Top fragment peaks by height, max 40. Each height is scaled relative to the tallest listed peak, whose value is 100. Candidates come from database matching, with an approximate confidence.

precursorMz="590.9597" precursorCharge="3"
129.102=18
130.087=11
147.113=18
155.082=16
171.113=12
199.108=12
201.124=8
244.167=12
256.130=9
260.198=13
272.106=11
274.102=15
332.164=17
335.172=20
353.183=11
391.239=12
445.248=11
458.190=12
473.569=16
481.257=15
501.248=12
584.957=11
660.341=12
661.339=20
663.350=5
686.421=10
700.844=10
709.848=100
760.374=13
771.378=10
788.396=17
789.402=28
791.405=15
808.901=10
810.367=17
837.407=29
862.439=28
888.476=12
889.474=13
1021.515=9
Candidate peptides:
* PGPTPSGTN[+0.9840]VGSSGRSPSK [0.85]
Calculated monoisotopic mass: 1769.8544 Da; Error: +1.6 ppm; Bond coverage: 7 of 18; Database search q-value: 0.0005; Protein's organism: Mus musculus
Fragment assignments: 147.11 y1, 862.44 y9, 481.26 y10(2+), 709.85 y15(2+), 760.37 y16(2+), 808.90 y17(2+), 837.41 y18(2+), 155.08 b2, 353.18 b4, 810.37 b9, 129.10 y1-H2O, 130.09 y1-NH3, 788.40 y8-NH3, 700.84 y15-H2O(2+), 335.17 b4-H2O, 584.96 prec-H2O(3+), 171.11 internal PT-CO, 199.11 internal PT, 256.13 internal GPT, 274.10 internal GTN[+0.9840], 458.19 internal PSGTN[+0.9840]

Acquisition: The sample was sourced from Mus musculus. The study asks how the mRNA-binding protein CLUH organises mitochondrial metabolism in liver cells in response to nutrients. Label-free proteomics compared primary hepatocytes from liver-specific Cluh knockout mice and wild-type littermates, under basal glucose-rich medium and after 2 h of HBSS starvation. Protein digestion was performed with trypsin. Acquisition: HCD on Q Exactive.